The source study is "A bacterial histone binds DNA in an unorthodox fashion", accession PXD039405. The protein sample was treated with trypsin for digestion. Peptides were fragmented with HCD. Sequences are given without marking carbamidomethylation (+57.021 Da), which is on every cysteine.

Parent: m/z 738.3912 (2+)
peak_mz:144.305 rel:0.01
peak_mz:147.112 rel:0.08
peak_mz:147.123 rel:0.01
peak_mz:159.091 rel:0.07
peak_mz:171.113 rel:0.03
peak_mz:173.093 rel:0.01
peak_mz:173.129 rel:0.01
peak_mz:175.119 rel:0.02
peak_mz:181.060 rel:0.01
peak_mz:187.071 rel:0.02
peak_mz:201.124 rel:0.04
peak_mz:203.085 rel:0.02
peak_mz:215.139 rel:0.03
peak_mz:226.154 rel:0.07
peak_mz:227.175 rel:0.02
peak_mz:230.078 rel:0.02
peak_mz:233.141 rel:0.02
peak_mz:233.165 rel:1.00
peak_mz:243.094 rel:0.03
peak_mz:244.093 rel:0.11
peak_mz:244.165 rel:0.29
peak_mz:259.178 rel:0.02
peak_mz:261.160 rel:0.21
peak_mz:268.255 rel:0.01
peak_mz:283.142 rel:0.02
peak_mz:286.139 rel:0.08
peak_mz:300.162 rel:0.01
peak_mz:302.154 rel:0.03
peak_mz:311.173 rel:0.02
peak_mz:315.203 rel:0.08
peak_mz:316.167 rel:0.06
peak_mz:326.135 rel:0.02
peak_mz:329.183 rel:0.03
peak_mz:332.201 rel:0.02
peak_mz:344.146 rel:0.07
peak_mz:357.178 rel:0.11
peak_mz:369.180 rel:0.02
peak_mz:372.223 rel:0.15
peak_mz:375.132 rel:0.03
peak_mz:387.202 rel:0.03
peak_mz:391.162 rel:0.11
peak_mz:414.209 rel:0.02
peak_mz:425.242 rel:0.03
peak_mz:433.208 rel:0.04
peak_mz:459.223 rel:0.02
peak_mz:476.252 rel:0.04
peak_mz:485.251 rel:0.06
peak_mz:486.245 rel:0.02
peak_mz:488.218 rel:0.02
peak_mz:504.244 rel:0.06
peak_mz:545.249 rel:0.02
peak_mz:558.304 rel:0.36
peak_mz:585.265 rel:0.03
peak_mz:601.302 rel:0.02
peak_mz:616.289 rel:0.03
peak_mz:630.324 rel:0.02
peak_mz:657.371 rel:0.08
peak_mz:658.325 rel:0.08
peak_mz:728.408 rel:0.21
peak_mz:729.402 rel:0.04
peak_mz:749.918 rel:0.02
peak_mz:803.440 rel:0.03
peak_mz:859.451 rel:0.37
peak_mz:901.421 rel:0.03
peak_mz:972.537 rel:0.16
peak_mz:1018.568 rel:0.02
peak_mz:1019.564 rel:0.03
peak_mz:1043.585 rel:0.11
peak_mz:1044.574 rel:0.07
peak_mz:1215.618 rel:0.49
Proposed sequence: FIGDAIMAVWGAPK (prob. 99%)
Theoretical neutral mass: 1474.7643 Da
Error: +2.4 ppm
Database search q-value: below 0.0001
Measured neutral mass: 1474.768 Da
Stretches of unproven order: F1-I2, G3-D4
Marked peaks: 147.112 (y1); 244.165 (y2); 315.203 (y3); 372.223 (y4); 558.304 (y5); 657.371 (y6); 728.408 (y7); 859.451 (y8); 972.537 (y9); 1215.618 (y12); 261.160 (b2); 433.208 (b4); 504.244 (b5); 226.154 (y2-H2O); 233.165 (a2); 476.252 (a5); 171.113 (internal IG); 187.071 (internal DA); 203.085 (internal MA); 244.093 (internal GDA); 286.139 (internal IGD); 302.154 (internal MAV); 316.167 (internal AIM); 357.178 (internal IGDA); 387.202 (internal AIMA); 159.091 (imm W)